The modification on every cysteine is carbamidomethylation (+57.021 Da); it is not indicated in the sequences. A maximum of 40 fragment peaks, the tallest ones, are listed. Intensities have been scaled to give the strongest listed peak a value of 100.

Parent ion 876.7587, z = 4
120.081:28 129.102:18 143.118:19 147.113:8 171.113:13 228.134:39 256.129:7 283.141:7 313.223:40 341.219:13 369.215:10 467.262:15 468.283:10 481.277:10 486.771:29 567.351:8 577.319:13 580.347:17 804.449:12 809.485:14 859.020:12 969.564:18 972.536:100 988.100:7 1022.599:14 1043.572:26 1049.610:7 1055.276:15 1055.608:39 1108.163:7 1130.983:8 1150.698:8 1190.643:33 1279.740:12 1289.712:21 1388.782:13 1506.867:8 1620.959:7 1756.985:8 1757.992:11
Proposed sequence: IGGIGTVPVGRVETGILKPGTIVVFAPANITTEVK - good
Precursor error: -2.0 ppm
Intensity explained: 86%
Bond coverage: 15 of 34
Identified fragments: 147.113 (y1) | 577.319 (y5) | 804.449 (y7) | 972.536 (y9) | 486.771 (y9^2) | 1043.572 (y10) | 1190.643 (y11) | 1289.712 (y12) | 1388.782 (y13) | 1756.985 (y17) | 969.564 (y28^3) | 1055.276 (y31^3) | 1130.983 (y34^3) | 171.113 (b2) | 228.134 (b3) | 341.219 (b4) | 1506.867 (b16) | 1108.163 (b23^2) | 129.102 (y1-18) | 481.277 (b6-18) | 580.347 (b7-18) | 143.118 (a2) | 313.223 (a4) | 256.129 (PGT internal) | 283.141 (PAN internal) | 369.215 (PGTI internal) | 468.283 (PGTIV internal) | 567.351 (PGTIVV internal) | 120.081 (imm. F) | 1055.608 (y31^3 isotope) | 1757.992 (y17 isotope)

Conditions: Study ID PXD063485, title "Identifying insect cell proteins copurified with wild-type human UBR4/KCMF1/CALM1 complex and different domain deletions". Organism(s): Trichoplusia ni. The sample: strain: High Five cells; material: purified recombinant human UBR4/KCMF1/CALM1 complex with copurified insect proteins; extract: HisTrap affinity and size-exclusion purification. The enzyme used for digestion was trypsin. The peptide ions were fragmented by HCD; the mass spectrometer was Orbitrap Exploris 480.